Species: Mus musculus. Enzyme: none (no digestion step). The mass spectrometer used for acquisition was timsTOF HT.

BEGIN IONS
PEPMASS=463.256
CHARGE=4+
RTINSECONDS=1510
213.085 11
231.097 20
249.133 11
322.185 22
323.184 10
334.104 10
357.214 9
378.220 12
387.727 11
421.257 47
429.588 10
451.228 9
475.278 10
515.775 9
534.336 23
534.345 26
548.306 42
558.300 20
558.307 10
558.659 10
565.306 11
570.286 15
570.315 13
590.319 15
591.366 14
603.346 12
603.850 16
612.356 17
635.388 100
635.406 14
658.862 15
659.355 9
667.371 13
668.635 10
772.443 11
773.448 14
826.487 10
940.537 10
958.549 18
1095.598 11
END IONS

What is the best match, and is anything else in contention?
(ac)-VEEVQKHSVHTLVFR (confidence 99%)

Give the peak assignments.
| m/z | ion |
|---|---|
| 322.19 | y2 |
| 378.22 | y6-NH3 2+ |
| 421.26 | y3 |
| 534.34 | y4 |
| 548.31 | y9 2+ |
| 570.32 | y14 3+ |
| 603.35 | y10-H2O 2+ |
| 603.85 | y10-NH3 2+ |
| 612.36 | y10 2+ |
| 635.39 | y5 |
| 667.37 | y11-H2O 2+ |
| 772.44 | y6 |
| 940.54 | y8-H2O |
| 958.55 | y8 |
| 1095.60 | y9 |

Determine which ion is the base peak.
The signal at m/z 635.388 corresponds to y5, namely the last 5 residues (TLVFR), charge 1+.

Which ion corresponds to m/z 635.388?
The peak at m/z 635.388 is assigned to y5, which represents the last 5 residues (TLVFR), charge 1+.

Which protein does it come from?
Pleiotropic regulator 1 (Plrg1, Q922V4), residues 2 to 16.

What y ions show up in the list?
y2, y3, y4, y5, y6, y8, y9, y10 and y14.